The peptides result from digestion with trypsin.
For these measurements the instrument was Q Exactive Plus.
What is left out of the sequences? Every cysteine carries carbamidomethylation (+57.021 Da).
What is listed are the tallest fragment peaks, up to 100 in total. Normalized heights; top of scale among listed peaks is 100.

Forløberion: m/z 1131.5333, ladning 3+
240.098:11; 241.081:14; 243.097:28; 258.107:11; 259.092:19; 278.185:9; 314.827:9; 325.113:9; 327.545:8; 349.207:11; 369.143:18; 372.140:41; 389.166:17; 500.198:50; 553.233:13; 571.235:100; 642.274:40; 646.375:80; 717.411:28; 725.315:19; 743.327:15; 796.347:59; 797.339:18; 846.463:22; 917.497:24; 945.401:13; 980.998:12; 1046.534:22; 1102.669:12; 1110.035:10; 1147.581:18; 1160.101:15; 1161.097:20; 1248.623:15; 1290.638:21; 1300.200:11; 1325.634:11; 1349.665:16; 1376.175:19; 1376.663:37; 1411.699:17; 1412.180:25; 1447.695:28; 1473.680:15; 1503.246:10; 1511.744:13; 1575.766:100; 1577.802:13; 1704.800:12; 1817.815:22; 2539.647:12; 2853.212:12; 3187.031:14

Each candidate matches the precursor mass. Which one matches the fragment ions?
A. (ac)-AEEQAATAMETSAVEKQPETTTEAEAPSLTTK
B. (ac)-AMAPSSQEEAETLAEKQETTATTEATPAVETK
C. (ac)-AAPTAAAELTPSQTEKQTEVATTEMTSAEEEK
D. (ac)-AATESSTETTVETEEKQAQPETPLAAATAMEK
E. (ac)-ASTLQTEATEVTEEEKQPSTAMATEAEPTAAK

A, namely (ac)-AEEQAATAMETSAVEKQPETTTEAEAPSLTTK.

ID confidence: very high
What each peak is: 240.098: int. EQ-18, 241.081: int. EE-18, 243.097: b2, 258.107: int. EQ, 259.092: int. EE, 349.207: y3, 372.140: b3, 389.166: int. ETSA, 500.198: b4, 553.233: b5-18, 571.235: b5, 642.274: b6, 646.375: y6, 717.411: y7, 725.315: b7-18, 743.327: b7, 796.347: b8-18, 797.339: b8-17, 846.463: y8, 917.497: y9, 945.401: b9, 980.998: y18^2, 1046.534: y10, 1147.581: y11, 1160.101: y22^2, 1248.623: y12, 1325.634: y25^2, 1349.665: y13, 1376.175: y26^2, 1411.699: y27^2, 1575.766: y15, 1817.815: b17